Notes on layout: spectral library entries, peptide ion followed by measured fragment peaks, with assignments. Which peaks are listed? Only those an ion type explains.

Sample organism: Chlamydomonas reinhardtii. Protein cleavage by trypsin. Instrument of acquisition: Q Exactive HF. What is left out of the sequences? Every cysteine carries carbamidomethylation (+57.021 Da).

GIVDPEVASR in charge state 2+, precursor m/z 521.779
* 143.118[0.065] <a2>
* 158.092[0.020] <y1-NH3>
* 171.113[0.041] <b2>
* 175.119[0.085] <y1>
* 199.107[0.012] <int. PE-CO>
* 227.104[0.021] <int. PE>
* 229.118[0.010] <int. EV>
* 326.171[0.021] <int. PEV>
* 329.680[0.063] <y6++>
* 333.189[0.024] <y3>
* 432.255[0.070] <y4>
* 561.300[0.086] <y5>
* 640.336[0.044] <y6-H2O>
* 658.352[1.000] <y6>
* 773.381[0.166] <y7>
* 872.440[0.119] <y8>
Estimated probability: 99%

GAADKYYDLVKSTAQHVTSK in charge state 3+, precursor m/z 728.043
* 101.071[0.024] <a2>
* 110.071[0.024] <immonium H>
* 129.066[0.026] <b2>
* 129.102[0.136] <y1-H2O>
* 130.087[0.018] <y1-NH3>
* 136.076[0.032] <immonium Y>
* 147.113[0.028] <y1>
* 200.102[0.013] <b3>
* 234.145[0.053] <y2>
* 315.132[0.025] <b4>
* 335.192[0.139] <y3>
* 434.259[0.031] <y4>
* 543.796[0.056] <y10++>
* 571.322[0.086] <y5>
* 588.285[0.073] <b6-H2O>
* 606.291[0.108] <b6>
* 871.465[0.120] <y8>
* 884.375[0.406] <b8>
* 958.497[1.000] <y9>
* 997.465[0.174] <b9>
Estimated probability: 99%

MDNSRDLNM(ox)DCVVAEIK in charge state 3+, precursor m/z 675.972
* 129.102[0.131] <y1-H2O>
* 147.113[0.120] <y1>
* 260.197[0.279] <y2>
* 300.156[0.140] <int. VAE>
* 389.238[0.115] <y3>
* 460.277[0.428] <y4>
* 473.209[0.166] <int. DNSR>
* 559.344[0.734] <y5>
* 719.274[0.421] <b6>
* 818.441[0.317] <y7>
* 832.363[0.302] <b7>
* 890.432[0.108] <y15++>
* 916.438[0.260] <y8-NH3>
* 933.469[0.636] <y8>
* 946.396[1.000] <b8>
* 1080.493[0.206] <y9>
Estimated probability: 99%

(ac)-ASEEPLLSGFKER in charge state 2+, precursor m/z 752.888
* 175.120[0.014] <y1>
* 199.072[0.012] <int. SE-H2O>
* 201.088[0.011] <b2>
* 211.145[0.012] <int. PL>
* 217.082[0.025] <int. SE>
* 312.119[0.055] <b3-H2O>
* 330.130[0.025] <b3>
* 346.124[0.020] <int. SEE>
* 459.173[0.020] <b4>
* 523.804[0.059] <y9++>
* 556.228[0.011] <b5>
* 579.323[0.011] <y4>
* 636.351[0.055] <y5>
* 706.353[0.022] <y6-NH3>
* 723.378[0.220] <y6>
* 743.883[0.012] <prec-H2O++>
* 836.464[0.231] <y7>
* 949.549[0.102] <y8>
* 1029.575[0.073] <y9-NH3>
* 1046.601[1.000] <y9>
* 1175.636[0.133] <y10>
Estimated probability: 99%

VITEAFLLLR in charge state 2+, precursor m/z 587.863
* 175.120[0.014] <y1>
* 185.165[0.069] <a2>
* 203.104[0.013] <int. TE-CO>
* 213.160[0.024] <b2>
* 231.098[0.016] <int. TE>
* 302.135[0.015] <int. TEA>
* 384.262[0.010] <y3-NH3>
* 401.289[0.015] <y3>
* 449.204[0.018] <int. TEAF>
* 514.372[0.041] <y4>
* 661.438[0.118] <y5>
* 732.476[0.299] <y6>
* 861.516[0.180] <y7>
* 962.567[1.000] <y8>
* 1075.654[0.063] <y9>
Estimated probability: 99%

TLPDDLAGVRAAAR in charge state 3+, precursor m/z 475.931
* 158.092[0.020] <y1-NH3>
* 175.119[0.136] <y1>
* 187.144[0.190] <a2>
* 211.144[0.018] <int. LP>
* 215.139[0.030] <b2>
* 246.156[0.043] <y2>
* 328.113[0.056] <int. PDD>
* 386.231[0.049] <y8++>
* 388.228[0.019] <y4>
* 404.556[0.039] <y12+++>
* 442.775[0.277] <y9++>
* 500.287[0.466] <y10++>
* 544.337[0.066] <y5>
* 557.801[0.634] <y11++>
* 606.327[1.000] <y12++>
* 683.395[0.091] <y7-NH3>
* 754.432[0.098] <y8-NH3>
Estimated probability: 99%